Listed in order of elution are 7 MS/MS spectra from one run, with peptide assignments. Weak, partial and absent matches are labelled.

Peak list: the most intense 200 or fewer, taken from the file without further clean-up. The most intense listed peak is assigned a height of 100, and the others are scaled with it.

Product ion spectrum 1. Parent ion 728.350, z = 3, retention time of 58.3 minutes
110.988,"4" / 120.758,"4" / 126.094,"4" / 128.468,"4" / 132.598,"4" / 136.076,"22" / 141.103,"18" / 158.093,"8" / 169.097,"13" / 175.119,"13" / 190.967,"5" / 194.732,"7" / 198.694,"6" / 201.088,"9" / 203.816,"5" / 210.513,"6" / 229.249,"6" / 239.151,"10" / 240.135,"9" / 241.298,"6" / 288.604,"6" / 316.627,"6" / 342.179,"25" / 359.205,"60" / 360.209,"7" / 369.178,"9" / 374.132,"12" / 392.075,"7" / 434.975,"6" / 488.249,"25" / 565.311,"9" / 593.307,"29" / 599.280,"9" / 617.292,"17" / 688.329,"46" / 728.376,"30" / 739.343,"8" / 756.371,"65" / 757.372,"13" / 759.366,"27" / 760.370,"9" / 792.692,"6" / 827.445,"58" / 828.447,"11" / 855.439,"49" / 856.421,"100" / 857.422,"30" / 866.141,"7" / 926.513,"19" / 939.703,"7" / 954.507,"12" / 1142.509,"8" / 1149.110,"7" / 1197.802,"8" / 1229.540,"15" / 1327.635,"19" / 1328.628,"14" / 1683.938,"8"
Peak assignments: 175.119 y1 | 359.205 y3 | 488.249 y4 | 617.292 y5 | 688.329 y6 | 759.366 y7 | 856.421 y8 | 1142.509 y11 | 1229.540 y12 | 593.307 b5 | 756.371 b6 | 855.439 b7 | 954.507 b8 | 1327.635 b12 | 158.093 y1-NH3 | 342.179 y3-NH3 | 599.280 y5-H2O | 239.151 b2-NH3 | 739.343 b6-NH3 | 565.311 a5 | 728.376 a6 | 827.445 a7 | 926.513 a8 | 141.103 internal PA-CO | 169.097 internal PA | 201.088 internal AE | 240.135 internal PAA | 369.178 internal PAAE | 374.132 internal SGND | 136.076 immonium Y | 360.209 y3 iso1 | 757.372 b6 iso1 | 760.370 y7 iso1 | 828.447 a7 iso1 | 857.422 y8 iso1 | 1328.628 b12 iso1
Top hit: VRSSYYVVSGNDPAAEEPSR
Certainty: high, 99%
Chemical formula: C93H143N27O34 | Calculated monoisotopic mass: 2182.0291 Da | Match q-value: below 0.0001 | Protein match: Microtubule-associated protein 1B (Map1b, P14873) | Observed mass: 2182.028 Da | Residues whose order the peaks leave open: V1-Y5, G10-D12, P18-S19

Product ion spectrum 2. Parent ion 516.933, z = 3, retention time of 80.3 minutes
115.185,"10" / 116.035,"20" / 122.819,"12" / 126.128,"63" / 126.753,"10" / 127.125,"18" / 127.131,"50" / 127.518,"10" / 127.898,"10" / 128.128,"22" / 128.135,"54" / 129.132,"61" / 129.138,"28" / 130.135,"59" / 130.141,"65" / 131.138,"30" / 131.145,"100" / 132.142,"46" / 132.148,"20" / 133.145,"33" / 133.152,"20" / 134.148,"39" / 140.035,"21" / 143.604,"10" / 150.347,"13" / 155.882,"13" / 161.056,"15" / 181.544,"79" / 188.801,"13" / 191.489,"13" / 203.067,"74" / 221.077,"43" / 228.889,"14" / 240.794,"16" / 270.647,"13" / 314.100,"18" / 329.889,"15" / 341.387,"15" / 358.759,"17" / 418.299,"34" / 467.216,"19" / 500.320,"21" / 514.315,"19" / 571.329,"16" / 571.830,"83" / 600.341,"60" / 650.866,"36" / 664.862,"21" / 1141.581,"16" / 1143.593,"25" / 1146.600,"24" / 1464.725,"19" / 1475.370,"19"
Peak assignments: 221.077 y2 | 418.299 b1 | 514.315 b7++ | 571.830 b8++ | 600.341 b9++ | 664.862 b10++ | 203.067 y2-H2O | 126.128 reporter | 127.125 reporter | 127.131 reporter | 128.128 reporter | 128.135 reporter | 129.132 reporter | 129.138 reporter | 130.135 reporter | 130.141 reporter | 131.138 reporter | 131.145 reporter | 132.142 reporter | 132.148 reporter | 133.145 reporter | 133.152 reporter | 134.148 reporter
Top hit: (+304.21)-LIRGPGEN(+0.98)GEDS
Certainty: medium, 80%
Observed mass: 1547.777 Da

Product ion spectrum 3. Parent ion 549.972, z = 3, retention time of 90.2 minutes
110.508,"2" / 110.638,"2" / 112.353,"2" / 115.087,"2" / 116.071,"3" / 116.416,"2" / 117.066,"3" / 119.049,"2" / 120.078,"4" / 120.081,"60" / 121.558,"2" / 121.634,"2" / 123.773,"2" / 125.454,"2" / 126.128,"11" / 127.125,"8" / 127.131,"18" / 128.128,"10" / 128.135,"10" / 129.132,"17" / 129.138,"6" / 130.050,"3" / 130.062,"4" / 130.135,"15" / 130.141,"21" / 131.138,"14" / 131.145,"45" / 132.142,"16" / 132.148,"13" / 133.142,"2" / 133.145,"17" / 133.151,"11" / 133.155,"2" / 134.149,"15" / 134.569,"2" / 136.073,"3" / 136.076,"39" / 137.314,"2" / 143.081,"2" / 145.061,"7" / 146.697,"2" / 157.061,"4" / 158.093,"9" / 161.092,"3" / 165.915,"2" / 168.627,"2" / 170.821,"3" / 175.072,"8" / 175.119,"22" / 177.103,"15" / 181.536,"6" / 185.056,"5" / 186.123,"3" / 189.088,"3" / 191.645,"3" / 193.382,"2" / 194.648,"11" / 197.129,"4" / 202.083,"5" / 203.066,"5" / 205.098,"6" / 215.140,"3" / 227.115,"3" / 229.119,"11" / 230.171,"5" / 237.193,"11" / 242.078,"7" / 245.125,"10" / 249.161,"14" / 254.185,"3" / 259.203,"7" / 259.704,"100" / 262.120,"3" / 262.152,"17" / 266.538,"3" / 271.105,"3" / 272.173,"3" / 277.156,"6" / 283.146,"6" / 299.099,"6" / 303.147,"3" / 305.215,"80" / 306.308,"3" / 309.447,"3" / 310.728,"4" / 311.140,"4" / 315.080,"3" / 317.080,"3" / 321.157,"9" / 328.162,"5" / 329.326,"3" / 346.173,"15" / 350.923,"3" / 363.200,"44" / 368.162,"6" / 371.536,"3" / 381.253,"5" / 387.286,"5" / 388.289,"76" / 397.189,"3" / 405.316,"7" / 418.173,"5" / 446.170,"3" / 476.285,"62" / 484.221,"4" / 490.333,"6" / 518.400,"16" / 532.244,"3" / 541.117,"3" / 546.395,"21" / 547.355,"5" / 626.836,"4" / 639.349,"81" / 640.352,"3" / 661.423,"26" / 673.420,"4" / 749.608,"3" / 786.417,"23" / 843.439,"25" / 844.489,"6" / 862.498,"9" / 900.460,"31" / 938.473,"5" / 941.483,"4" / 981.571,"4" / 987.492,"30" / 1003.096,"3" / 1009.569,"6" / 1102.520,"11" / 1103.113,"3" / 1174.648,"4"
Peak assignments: 175.119 y1 | 262.152 y2 | 363.200 y3 | 476.285 y4 | 639.349 y5 | 786.417 y6 | 843.439 y7 | 900.460 y8 | 987.492 y9 | 1102.520 y10 | 546.395 b2 | 661.423 b3 | 862.498 b6 | 1009.569 b7 | 158.093 y1-NH3 | 245.125 y2-NH3 | 346.173 y3-NH3 | 844.489 b6-H2O | 405.316 a1 | 518.400 a2 | 981.571 a7 | 117.066 internal SG-CO | 145.061 internal SG | 161.092 internal TS-CO | 175.072 internal DS-CO | 177.103 internal GF-CO | 185.056 internal DS-H2O | 189.088 internal TS | 197.129 internal IT-H2O | 202.083 internal SGG | 203.066 internal DS | 205.098 internal GF | 215.140 internal IT | 229.119 internal LD | 249.161 internal YI-CO | 262.120 internal GGF | 277.156 internal YI | 283.146 internal FY-CO | 311.140 internal FY | 368.162 internal GFY | 120.081 immonium F | 136.076 immonium Y | 305.215 whole tag | 126.128 reporter | 127.125 reporter | 127.131 reporter | 128.128 reporter | 128.135 reporter | 129.132 reporter | 129.138 reporter | 130.135 reporter | 130.141 reporter | 131.138 reporter | 131.145 reporter | 132.142 reporter | 132.148 reporter | 133.142 reporter | 133.145 reporter | 133.151 reporter | 133.155 reporter | 134.149 reporter | 640.352 y5 iso1
Top hit: K(+304.21)LDSGGFYITSR
Certainty: medium, 65%
Alternative assignments: (+304.21)-KLDSGGFYITSR (very low, 35%)
Protein match: Proto-oncogene tyrosine-protein kinase Src (Src, P05480) | Observed mass: 1646.894 Da

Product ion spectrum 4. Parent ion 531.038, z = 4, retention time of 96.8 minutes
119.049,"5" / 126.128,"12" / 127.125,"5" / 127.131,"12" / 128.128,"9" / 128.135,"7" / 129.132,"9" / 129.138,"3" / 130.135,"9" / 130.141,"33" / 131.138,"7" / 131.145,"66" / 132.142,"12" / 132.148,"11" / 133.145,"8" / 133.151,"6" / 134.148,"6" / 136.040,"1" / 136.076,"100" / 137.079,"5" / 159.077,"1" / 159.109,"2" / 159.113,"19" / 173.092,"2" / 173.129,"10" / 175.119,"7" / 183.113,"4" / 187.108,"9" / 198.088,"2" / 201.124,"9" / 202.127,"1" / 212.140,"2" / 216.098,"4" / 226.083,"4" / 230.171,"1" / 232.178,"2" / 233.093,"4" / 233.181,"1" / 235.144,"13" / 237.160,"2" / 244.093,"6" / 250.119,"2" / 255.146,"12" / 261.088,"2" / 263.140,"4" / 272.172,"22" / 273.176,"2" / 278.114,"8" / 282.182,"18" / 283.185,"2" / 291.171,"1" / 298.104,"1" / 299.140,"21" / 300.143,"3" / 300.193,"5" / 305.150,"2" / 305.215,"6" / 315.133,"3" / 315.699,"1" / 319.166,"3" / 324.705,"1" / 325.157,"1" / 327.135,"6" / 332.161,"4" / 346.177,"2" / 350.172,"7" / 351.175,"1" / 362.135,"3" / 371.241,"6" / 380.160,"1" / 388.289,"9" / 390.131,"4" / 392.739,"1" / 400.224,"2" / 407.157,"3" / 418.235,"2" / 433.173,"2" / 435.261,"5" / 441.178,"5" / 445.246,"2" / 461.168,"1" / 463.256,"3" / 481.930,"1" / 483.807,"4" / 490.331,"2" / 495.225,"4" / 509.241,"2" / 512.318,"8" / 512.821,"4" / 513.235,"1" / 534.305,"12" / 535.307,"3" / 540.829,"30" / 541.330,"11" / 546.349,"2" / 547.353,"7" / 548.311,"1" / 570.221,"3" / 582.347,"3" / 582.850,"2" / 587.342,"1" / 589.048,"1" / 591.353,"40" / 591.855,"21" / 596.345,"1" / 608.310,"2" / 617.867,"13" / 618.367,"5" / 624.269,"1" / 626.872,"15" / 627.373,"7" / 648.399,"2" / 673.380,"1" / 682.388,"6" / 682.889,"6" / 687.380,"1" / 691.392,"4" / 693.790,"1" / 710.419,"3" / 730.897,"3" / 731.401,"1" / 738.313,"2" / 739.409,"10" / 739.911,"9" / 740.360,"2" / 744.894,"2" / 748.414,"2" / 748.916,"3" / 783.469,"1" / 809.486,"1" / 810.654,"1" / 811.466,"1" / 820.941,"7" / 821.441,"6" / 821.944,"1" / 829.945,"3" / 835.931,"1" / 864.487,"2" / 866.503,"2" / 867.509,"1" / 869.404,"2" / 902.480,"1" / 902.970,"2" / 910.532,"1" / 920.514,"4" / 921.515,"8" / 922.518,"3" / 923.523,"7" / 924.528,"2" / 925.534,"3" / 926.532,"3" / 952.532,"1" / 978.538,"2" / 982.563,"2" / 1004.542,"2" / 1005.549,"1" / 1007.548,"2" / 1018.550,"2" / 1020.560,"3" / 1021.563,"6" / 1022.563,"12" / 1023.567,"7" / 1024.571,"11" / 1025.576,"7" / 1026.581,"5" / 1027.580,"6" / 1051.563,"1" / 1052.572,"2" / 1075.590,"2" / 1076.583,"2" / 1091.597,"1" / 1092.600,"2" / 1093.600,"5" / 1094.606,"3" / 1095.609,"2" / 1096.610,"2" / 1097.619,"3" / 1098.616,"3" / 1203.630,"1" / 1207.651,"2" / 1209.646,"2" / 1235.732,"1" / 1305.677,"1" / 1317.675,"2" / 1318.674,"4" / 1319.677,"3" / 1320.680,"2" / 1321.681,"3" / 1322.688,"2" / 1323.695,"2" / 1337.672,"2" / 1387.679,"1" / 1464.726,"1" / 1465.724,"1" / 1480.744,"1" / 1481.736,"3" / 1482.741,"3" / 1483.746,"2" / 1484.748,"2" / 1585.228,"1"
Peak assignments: 175.119 y1 | 272.172 y2 | 371.241 y3 | 534.305 y4 | 483.807 y5++ | 512.318 y6++ | 540.829 y7++ | 591.353 y8++ | 626.872 y9++ | 691.392 y10++ | 748.414 y11++ | 829.945 y12++ | 201.124 b2 | 300.193 b3 | 463.256 b4 | 740.360 b6 | 869.404 b7 | 255.146 y2-NH3 | 582.347 y8-H2O++ | 617.867 y9-H2O++ | 682.388 y10-H2O++ | 739.409 y11-H2O++ | 820.941 y12-H2O++ | 902.480 y13-H2O++ | 902.970 y13-NH3++ | 183.113 b2-H2O | 282.182 b3-H2O | 445.246 b4-H2O | 608.310 b5-H2O | 173.129 a2 | 435.261 a4 | 159.077 internal TG | 159.113 internal SV-CO | 173.092 internal AT | 187.108 internal SV | 198.088 internal TGG-H2O | 216.098 internal TGG | 226.083 internal NE-H2O | 235.144 internal VY-CO | 244.093 internal NE | 250.119 internal YN-CO | 263.140 internal VY | 278.114 internal YN | 299.140 internal YY-CO | 315.133 internal NEA | 327.135 internal YY | 332.161 internal SVY-H2O | 350.172 internal SVY | 407.157 internal YNE | 441.178 internal YYN | 490.331 internal GK(+304.21) | 513.235 internal SVYY | 547.353 internal GGK(+304.21) | 570.221 internal YYNE | 648.399 internal TGGK(+304.21) | 710.419 internal GGK(+304.21)Y | 136.076 immonium Y | 305.215 whole tag | 126.128 reporter | 127.125 reporter | 127.131 reporter | 128.128 reporter | 128.135 reporter | 129.132 reporter | 129.138 reporter | 130.135 reporter | 130.141 reporter | 131.138 reporter | 131.145 reporter | 132.142 reporter | 132.148 reporter | 133.145 reporter | 133.151 reporter | 134.148 reporter | 137.079 immonium Y iso1 | 202.127 b2 iso1 | 273.176 y2 iso1 | 283.185 b3-H2O iso1 | 300.143 internal YY-CO iso1 | 351.175 internal SVY iso1 | 512.821 y6++ iso1 | 535.307 y4 iso1 | 541.330 y7++ iso1 | 582.850 y8-H2O++ iso1 | 591.855 y8++ iso1 | 618.367 y9-H2O++ iso1 | 627.373 y9++ iso1 | 682.889 y10-H2O++ iso1 | 739.911 y11-H2O++ iso1 | 821.441 y12-H2O++ iso1 | 821.944 y12-H2O++ iso2
Top hit: ISVYYNEATGGK(+304.21)YVPR
Certainty: high, 99%
Chemical formula: C91[13C]7H150N22[15N]2O28 | Calculated monoisotopic mass: 2120.1227 Da | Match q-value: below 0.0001 | Protein match: Tubulin beta-5 chain (Tubb5, P99024) | Observed mass: 2120.123 Da | Residues whose order the peaks leave open: I1-S2

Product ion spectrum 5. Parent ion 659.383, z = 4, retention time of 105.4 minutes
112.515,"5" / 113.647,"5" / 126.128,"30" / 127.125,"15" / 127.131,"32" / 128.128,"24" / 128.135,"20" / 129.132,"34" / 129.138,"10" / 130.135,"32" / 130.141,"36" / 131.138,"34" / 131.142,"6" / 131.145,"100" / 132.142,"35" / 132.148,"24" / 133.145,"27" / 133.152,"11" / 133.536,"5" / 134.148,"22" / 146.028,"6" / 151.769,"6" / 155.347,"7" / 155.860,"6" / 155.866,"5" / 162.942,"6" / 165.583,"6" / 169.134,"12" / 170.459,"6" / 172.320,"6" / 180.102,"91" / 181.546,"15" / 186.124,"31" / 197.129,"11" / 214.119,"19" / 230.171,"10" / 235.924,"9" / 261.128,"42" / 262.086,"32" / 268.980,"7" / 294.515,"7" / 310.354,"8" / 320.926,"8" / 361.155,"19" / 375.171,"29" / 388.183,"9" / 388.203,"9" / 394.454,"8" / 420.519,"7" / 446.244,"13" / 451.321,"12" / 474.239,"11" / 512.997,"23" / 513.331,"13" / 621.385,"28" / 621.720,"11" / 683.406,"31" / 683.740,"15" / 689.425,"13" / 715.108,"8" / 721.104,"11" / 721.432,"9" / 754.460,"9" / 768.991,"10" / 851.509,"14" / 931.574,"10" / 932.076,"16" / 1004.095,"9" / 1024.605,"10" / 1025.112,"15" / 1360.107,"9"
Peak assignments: 451.321 y1 | 768.991 y8++ | 512.997 y8+++ | 931.574 y11++ | 621.385 y11+++ | 1024.605 y13++ | 683.406 y13+++ | 721.104 y14+++ | 261.128 b2 | 375.171 b3 | 474.239 b4 | 197.129 b2-CH4SO | 446.244 a4 | 361.155 internal M(+15.99)NV | 126.128 reporter | 127.125 reporter | 127.131 reporter | 128.128 reporter | 128.135 reporter | 129.132 reporter | 129.138 reporter | 130.135 reporter | 130.141 reporter | 131.138 reporter | 131.142 reporter | 131.145 reporter | 132.142 reporter | 132.148 reporter | 133.145 reporter | 133.152 reporter | 134.148 reporter | 513.331 y8+++ iso1 | 621.720 y11+++ iso1 | 683.740 y13+++ iso1 | 721.432 y14+++ iso1 | 932.076 y11++ iso1 | 1025.112 y13++ iso1
Top hit: IM(+15.99)NVIGEPIDERGPIK(+304.21)TK(+304.21)
Certainty: medium, 80%
Observed mass: 2633.503 Da

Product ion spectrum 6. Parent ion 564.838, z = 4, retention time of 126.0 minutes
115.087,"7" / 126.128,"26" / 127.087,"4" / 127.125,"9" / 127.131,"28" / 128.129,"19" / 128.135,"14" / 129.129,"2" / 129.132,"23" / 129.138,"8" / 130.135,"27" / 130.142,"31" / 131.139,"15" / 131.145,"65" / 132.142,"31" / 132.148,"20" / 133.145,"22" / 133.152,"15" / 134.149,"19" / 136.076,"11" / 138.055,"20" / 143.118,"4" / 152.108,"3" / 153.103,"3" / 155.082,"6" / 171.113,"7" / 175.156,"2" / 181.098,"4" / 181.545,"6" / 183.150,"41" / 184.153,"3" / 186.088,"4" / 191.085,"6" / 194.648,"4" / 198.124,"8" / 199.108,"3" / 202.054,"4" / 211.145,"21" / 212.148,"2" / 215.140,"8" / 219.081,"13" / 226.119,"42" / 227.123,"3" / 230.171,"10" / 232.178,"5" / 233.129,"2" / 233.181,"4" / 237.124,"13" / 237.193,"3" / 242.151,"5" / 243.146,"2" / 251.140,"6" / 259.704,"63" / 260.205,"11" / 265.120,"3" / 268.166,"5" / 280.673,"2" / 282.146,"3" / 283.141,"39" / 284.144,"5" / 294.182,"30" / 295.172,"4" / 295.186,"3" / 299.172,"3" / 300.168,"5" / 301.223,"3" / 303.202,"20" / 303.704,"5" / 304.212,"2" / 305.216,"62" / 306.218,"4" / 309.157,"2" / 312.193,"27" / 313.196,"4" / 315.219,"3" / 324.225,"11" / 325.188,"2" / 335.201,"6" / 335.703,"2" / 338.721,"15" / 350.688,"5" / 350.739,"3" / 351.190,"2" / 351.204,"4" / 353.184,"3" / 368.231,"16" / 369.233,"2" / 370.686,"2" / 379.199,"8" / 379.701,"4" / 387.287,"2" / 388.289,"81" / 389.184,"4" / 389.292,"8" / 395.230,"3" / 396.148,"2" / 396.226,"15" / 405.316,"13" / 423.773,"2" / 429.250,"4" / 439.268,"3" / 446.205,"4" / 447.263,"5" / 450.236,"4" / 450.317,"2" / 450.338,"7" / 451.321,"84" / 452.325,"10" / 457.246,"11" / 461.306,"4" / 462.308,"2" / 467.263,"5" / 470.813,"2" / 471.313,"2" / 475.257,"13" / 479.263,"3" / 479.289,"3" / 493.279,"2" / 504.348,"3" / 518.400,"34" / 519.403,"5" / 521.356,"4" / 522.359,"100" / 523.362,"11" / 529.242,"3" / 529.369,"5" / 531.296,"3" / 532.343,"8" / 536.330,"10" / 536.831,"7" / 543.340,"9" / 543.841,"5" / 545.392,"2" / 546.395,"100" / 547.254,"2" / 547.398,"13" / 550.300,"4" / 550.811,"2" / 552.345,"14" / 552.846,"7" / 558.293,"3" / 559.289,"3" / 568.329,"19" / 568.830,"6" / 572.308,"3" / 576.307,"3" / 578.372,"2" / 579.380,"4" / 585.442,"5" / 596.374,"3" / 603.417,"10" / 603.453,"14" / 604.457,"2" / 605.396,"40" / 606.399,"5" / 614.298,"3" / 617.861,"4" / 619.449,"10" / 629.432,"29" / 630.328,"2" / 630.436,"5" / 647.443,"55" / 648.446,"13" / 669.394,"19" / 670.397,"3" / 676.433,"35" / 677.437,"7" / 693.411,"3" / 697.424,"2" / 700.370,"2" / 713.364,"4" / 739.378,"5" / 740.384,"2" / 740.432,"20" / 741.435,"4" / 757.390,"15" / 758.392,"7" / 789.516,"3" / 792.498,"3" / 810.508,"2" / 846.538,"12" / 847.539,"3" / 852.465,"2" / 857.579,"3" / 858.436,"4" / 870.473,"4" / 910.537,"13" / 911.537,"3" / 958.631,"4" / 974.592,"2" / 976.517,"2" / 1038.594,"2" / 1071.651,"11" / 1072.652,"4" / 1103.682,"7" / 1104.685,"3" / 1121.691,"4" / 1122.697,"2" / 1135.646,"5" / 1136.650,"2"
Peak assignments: 451.321 y1 | 522.359 y2 | 669.394 y3 | 335.201 y3++ | 740.432 y4 | 910.537 y6 | 1038.594 y7 | 1135.646 y8 | 568.329 y8++ | 546.395 b2 | 647.443 b3 | 324.225 b3++ | 857.579 b5 | 958.631 b6 | 1121.691 b7 | 504.348 y2-H2O | 605.396 y3-CH4SO | 303.202 y3-CH4SO++ | 676.433 y4-CH4SO | 789.516 y5-CH4SO | 846.538 y6-CH4SO | 447.263 y6-NH3++ | 974.592 y7-CH4SO | 1071.651 y8-CH4SO | 536.330 y8-CH4SO++ | 529.369 b2-NH3 | 629.432 b3-H2O | 315.219 b3-H2O++ | 470.813 b6-H2O++ | 1103.682 b7-H2O | 552.345 b7-H2O++ | 693.411 b10-H2O++ | 405.316 a1 | 518.400 a2 | 619.449 a3 | 242.151 internal GLA | 283.141 internal PQG | 294.182 internal LTP-H2O | 299.172 internal QGL | 312.193 internal LTP | 389.184 internal YPQ | 396.226 internal PQGL | 446.205 internal YPQG | 467.263 internal PQGLA | 475.257 internal PITY | 572.308 internal PITYP | 614.298 internal PQGLAM(+15.99) | 700.370 internal PITYPQ | 136.076 immonium Y | 305.216 whole tag | 126.128 reporter | 127.125 reporter | 127.131 reporter | 128.129 reporter | 128.135 reporter | 129.129 reporter | 129.132 reporter | 129.138 reporter | 130.135 reporter | 130.142 reporter | 131.139 reporter | 131.145 reporter | 132.142 reporter | 132.148 reporter | 133.145 reporter | 133.152 reporter | 134.149 reporter | 284.144 internal PQG iso1 | 295.186 internal LTP-H2O iso1 | 303.704 y3-CH4SO++ iso1 | 306.218 whole tag iso1 | 313.196 internal LTP iso1 | 335.703 y3++ iso1 | 452.325 y1 iso1 | 471.313 b6-H2O++ iso1 | 519.403 a2 iso1 | 523.362 y2 iso1 | 536.831 y8-CH4SO++ iso1 | 547.398 b2 iso1 | 552.846 b7-H2O++ iso1 | 568.830 y8++ iso1 | 606.399 y3-CH4SO iso1 | 630.436 b3-H2O iso1 | 648.446 b3 iso1 | 670.397 y3 iso1 | 677.437 y4-CH4SO iso1 | 741.435 y4 iso1 | 847.539 y6-CH4SO iso1 | 911.537 y6 iso1 | 1072.652 y8-CH4SO iso1 | 1104.685 b7-H2O iso1 | 1122.697 b7 iso1 | 1136.650 y8 iso1
Top hit: K(+304.21)LTPITYPQGLAM(+15.99)AK(+304.21)
Certainty: fairly high, 95%
Chemical formula: C91[13C]14H176N20[15N]4O27S | Calculated monoisotopic mass: 2255.3209 Da | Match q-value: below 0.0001 | Protein match: Ras-related C3 botulinum toxin substrate 1 (Rac1, P63001) | Observed mass: 2255.323 Da | Residues whose order the peaks leave open: K1-L2, P4-I5, G10-L11

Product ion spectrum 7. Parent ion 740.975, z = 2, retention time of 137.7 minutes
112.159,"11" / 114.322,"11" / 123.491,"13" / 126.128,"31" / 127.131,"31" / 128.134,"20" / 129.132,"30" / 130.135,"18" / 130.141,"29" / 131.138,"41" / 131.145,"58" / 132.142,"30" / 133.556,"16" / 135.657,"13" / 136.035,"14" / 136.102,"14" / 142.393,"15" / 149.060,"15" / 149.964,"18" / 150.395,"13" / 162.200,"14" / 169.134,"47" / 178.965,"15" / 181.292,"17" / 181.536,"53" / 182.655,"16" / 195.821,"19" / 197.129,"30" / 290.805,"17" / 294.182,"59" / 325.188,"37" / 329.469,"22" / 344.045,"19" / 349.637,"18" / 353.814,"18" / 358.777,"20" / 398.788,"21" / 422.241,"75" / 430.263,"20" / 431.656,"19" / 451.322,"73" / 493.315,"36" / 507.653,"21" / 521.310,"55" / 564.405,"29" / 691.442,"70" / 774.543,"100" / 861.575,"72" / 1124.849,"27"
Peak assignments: 451.322 y1 | 564.405 y2 | 774.543 y4 | 861.575 y5 | 691.442 y10++ | 197.129 b2 | 294.182 b3 | 521.310 b5 | 169.134 a2 | 493.315 a5 | 325.188 internal PVQ | 422.241 internal PPVQ | 126.128 reporter | 127.131 reporter | 128.134 reporter | 129.132 reporter | 130.135 reporter | 130.141 reporter | 131.138 reporter | 131.145 reporter | 132.142 reporter
Top hit: VPPVQVSPLIK(+304.21)
Certainty: high, 99%
Chemical formula: C64[13C]7H122N14[15N]2O17 | Calculated monoisotopic mass: 1479.9349 Da | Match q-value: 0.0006 | Protein match: ATP synthase F(0) complex subunit e, mitochondrial (Atp5me, Q06185) | Observed mass: 1479.935 Da | Residues whose order the peaks leave open: V4-Q5, P8-L9

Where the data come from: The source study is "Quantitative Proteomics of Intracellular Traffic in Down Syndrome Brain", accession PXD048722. Source organism: Mus musculus. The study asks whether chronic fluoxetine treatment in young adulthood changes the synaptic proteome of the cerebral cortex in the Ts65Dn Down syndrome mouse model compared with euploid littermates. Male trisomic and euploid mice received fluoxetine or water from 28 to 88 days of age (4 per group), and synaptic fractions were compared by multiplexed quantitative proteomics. The sample: strain: Ts65Dn x B6C3F1 offspring; material: cerebral cortex synaptic fraction; extract: Triton-insoluble synaptic fraction. For digestion, trypsin was used. Data were collected on Orbitrap Fusion.